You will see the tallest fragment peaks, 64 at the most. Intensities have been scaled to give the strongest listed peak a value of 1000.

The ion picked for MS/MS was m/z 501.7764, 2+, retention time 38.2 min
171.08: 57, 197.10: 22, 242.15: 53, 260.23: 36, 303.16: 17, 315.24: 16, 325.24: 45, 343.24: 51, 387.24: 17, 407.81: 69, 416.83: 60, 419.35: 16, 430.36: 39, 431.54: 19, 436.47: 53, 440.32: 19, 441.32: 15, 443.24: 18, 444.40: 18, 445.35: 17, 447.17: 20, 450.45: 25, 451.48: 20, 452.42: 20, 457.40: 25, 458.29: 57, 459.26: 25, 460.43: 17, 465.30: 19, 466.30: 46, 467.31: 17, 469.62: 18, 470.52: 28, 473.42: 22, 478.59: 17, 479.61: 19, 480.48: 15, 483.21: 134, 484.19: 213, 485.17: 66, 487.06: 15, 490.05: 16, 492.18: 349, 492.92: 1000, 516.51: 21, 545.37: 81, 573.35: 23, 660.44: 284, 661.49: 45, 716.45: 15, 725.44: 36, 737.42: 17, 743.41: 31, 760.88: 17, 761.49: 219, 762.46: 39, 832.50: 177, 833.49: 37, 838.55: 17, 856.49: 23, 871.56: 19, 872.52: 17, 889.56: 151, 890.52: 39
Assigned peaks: y2 260.23, y4 430.36, y5 545.37, y6 660.44, y7 761.49, y8 832.50, y8^2 416.83, y9 889.56, b2 171.08, b4 343.24, b5 458.29, b6 573.35, b9 856.49, b4-18 325.24, b8-18 725.44, precursor-18^2 492.92, y6 M+1 661.49, y7 M+1 762.46, y8 M+1 833.49, y9 M+1 890.52
Best hit: LGATN[Deamidated]DGIIK (confidence 99%)
Modifications: deamidation on N5 | Formula: C43H75N11O16 | Calculated mass: 1001.5393 Da | Intensity explained: 60% | Protein match: Xanthine dehydrogenase subunit XdhD,molybdopterin-binding (XdhD, Q188G6) | Residues: 301-310 | Organism: Clostridioides difficile | Precursor neutral mass: 1001.538 Da

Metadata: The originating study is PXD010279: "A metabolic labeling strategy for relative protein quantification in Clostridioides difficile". Sample species: Clostridioides difficile 630. Conditions of this sample: strain: 630Δerm; material: cells; extract: cytosolic protein fraction; medium: brain heart infusion (BHI) complex medium; time: late exponential phase; internal standard: 15N-labelled cells grown on 15N-CDCM. The proteins had been digested by trypsin. Fragmentation was carried out by CID, with LTQ Orbitrap Velos as the instrument. MS2 resolution: low (0.5 m/z tolerance).